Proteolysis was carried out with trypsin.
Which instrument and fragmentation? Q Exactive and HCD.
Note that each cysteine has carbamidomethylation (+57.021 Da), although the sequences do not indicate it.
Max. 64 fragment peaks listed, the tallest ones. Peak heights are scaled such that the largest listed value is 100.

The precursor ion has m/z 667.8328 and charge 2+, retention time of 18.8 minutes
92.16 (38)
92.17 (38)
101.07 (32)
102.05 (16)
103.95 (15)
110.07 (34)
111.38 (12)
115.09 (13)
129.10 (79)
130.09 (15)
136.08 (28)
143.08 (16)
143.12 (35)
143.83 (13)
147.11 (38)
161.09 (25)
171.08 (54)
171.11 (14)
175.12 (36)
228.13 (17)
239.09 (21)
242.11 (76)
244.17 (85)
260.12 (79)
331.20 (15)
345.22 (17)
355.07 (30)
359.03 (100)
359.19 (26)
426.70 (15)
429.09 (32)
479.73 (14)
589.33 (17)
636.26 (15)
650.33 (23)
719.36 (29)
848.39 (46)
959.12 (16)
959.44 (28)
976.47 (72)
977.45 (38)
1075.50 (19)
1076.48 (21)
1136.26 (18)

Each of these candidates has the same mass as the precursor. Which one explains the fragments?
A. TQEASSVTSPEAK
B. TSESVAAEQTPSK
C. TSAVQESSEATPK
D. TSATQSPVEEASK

Best fit: C
The b and y ions that match come to 1 for A, 2 for B, 8 for C and 2 for D.

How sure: 99%
Explained peaks: 101.07 imm(Q) | 102.05 imm(E) | 129.10 y1-H2O | 130.09 y1-NH3 | 143.12 internal-AV-CO | 147.11 y1 | 161.09 a2 | 171.08 b2-H2O | 171.11 internal-AV | 228.13 internal-VQ | 242.11 b3-H2O | 244.17 y2 | 260.12 b3 | 331.20 a4 | 345.22 y3 | 359.19 b4 | 479.73 y9-H2O^2 | 719.36 y7 | 848.39 y8 | 959.44 y9-NH3 | 976.47 y9